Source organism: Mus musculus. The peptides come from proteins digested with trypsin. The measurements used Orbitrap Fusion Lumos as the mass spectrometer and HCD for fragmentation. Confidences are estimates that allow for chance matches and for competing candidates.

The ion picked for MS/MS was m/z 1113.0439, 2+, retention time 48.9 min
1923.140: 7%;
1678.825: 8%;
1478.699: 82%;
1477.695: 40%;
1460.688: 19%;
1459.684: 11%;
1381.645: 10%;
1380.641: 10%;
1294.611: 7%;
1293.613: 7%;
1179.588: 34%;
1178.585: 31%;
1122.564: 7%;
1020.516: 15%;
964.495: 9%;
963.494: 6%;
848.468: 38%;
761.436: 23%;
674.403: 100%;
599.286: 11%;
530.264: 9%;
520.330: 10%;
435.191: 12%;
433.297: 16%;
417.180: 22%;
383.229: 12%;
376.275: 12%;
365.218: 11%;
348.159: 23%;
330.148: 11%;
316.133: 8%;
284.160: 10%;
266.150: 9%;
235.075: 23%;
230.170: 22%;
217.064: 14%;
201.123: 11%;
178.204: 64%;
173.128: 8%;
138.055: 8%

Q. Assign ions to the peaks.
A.
376.28: y(1) +K[TMT6plex]
433.30: y(2) +G
520.33: y(3) +S
674.40: y(5) +PG
761.44: y(6) +S
848.47: y(7) +S
963.49: y(8) +D
1020.52: y(9) +G
1178.59: y(11) +GT
1293.61: y(12) +D
1380.64: y(13) +S
1477.70: y(14) +P
201.12: b(2) +TV
348.16: b(3) +M[Oxidation]
435.19: b(4) +S
1459.68: y(14)-H2O
284.16: b(3)-CH4SO
330.15: b(3)-H2O
417.18: b(4)-H2O
530.26: b(5)-H2O
173.13: a(2)
217.06: internal-M[Oxidation]S-H2O
235.08: internal-M[Oxidation]S
230.17: tag ion
1179.59: y(11) 13C
1294.61: y(12) 13C
1381.65: y(13) 13C
1460.69: y(14)-H2O 13C

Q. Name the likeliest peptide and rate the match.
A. TVM[Oxidation]SLSLPSDGTGDSSPGSGK[TMT6plex]
Match confidence: 99%